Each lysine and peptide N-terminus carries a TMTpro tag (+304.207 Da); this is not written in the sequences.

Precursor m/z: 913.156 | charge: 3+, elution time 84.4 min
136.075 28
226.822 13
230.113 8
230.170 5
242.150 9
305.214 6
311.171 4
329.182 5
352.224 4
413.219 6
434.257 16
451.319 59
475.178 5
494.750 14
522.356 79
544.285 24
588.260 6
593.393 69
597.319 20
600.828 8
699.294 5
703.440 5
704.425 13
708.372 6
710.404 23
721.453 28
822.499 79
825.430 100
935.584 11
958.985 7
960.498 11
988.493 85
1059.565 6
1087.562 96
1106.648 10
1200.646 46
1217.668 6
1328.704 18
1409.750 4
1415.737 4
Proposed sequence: EYIDYVLQSSEGNITQAAK 99%
Molecular formula: C109[13C]14H195N25[15N]4O40 | Matched intensity: 88% | Cleavages seen: 16 of 18 | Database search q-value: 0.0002 | Organism: Bdellovibrio bacteriovorus | Measured neutral mass: 2736.446 Da
Identified fragments: 136.075 imm. Y, 230.113 int. TQ, 242.150 int. LQ, 305.214 tag ion, 311.171 int. LQS-H2O, 329.182 int. LQS, 434.257 b1, 451.319 y1, 522.356 y2, 593.393 y3, 597.319 b2, 703.440 y4-H2O, 704.425 y4-NH3, 710.404 b3, 721.453 y4, 822.499 y5, 825.430 b4, 935.584 y6, 960.498 a5, 988.493 b5, 1059.565 a6, 1087.562 b6, 1106.648 y8, 1200.646 b7, 1328.704 b8, 1409.750 y11, 1415.737 b9

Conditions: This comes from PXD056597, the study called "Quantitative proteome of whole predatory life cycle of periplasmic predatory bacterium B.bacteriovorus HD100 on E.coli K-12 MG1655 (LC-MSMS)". The specimen is from Bdellovibrio bacteriovorus HD100. Experimental condition: strain: HD100 and K-12 MG1655; material: cell pellet; genotype: wild type; medium: Ca/HEPES buffer. Protein digestion was performed with trypsin. The measurements were made on Orbitrap Fusion Lumos.